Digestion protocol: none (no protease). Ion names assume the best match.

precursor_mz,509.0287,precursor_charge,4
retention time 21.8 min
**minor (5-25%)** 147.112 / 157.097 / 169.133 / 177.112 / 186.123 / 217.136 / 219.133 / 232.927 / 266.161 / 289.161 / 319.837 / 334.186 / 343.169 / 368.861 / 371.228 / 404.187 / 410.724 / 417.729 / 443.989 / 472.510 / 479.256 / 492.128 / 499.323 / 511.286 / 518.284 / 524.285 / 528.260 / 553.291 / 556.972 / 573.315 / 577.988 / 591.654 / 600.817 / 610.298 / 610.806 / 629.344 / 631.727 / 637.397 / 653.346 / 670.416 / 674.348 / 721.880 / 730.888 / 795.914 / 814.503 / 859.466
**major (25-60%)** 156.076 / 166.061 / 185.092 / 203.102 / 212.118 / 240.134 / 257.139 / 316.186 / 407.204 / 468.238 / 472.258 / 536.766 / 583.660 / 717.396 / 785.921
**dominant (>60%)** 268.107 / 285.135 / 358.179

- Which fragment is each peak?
  219.133 y2 +SL, 316.186 y3 +P, 573.315 y5 +EK, 814.503 y7 +KI, 583.660 y14 3+, 629.344 y15 3+ +H, 472.258 y15 4+, 285.135 b2 +FH, 368.861 b8 3+, 610.298 b9 2+ +D, 407.204 b9 3+, 674.348 b10 2+ +K, 730.888 b11 2+ +I, 859.466 b13 2+ +EK, 721.880 b11-H2O 2+, 257.139 a2, 371.228 internal KIE, 499.323 internal KIEK, 472.510 y15 4+ isotope

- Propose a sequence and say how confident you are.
  FHKYTRRDDKIEKPSL - secure, 99%